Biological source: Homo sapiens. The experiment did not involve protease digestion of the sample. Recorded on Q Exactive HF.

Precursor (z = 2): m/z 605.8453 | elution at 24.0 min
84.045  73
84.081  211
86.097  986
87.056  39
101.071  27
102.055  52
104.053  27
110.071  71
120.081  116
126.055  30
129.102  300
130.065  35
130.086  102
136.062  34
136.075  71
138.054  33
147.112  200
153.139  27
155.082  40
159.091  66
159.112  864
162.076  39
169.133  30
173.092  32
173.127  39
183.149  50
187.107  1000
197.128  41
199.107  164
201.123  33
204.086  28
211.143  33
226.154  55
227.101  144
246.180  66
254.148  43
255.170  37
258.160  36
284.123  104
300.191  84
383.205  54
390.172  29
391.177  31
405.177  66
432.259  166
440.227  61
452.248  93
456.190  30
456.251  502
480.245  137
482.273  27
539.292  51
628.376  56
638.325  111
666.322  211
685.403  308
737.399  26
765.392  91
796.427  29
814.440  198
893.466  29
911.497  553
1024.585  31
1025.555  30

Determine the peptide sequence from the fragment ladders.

The neutral mass calculated from the precursor m/z 605.8453 and charge 2+ is 1209.676 Da.

Reading the y ions from the C-terminus, with water plus a proton (19.018) as the start:
y1 147.112: +128.094 = K
y2 246.180: +99.068 = V
y3 432.259: +186.079 = W
y5 628.376: +196.117 = tentatively P + V, order unknown
y6 685.403: +57.027 = G
y7 814.440: +129.037 = E
y8 911.497: +97.057 = P
y9 1024.585: +113.088 = L/I
From the final y ion to the whole peptide (MH+): 186.10 = tentatively W, or S + V, order unknown

Series: b; read from: N-terminus; start: a proton (1.007):
b2 187.107: +186.100 = tentatively S + V, order unknown
b3 300.191: +113.084 = L/I

From these steps alone: [186.100 Da]LPEG[196.117 Da]WVK. L = Leu or Ile.

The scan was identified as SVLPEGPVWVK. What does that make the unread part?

Gap 186.100 -> SV (186.100)
Gap 196.117 -> PV (196.121)
Its calculated mass is 1209.676 Da, and the precursor gives 1209.676.

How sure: high
Interpreted peaks:
E-H2O immonium 84.045
K-NH3 immonium 84.081
L/I immonium 86.097
E immonium 102.055
y1-H2O 129.102
y1-NH3 130.086
y1 147.112
internal-GP 155.082
W immonium 159.091
a2 159.112
internal-PV-CO 169.133
internal-LP-CO 183.149
b2 187.107
internal-PV 197.128
internal-PE-CO 199.107
internal-LP 211.143
internal-PE 227.101
y2 246.180
internal-GPV 254.148
internal-PEG 284.123
b3 300.191
internal-PVW 383.205
y3 432.259
internal-GPVW 440.227
y8(2+) 456.251
internal-PEGPV 480.245
internal-PVWV 482.273
y5 628.376
internal-PEGPVW 666.322
y6 685.403
y7-H2O 796.427
y7 814.440
y8 911.497
y9 1024.585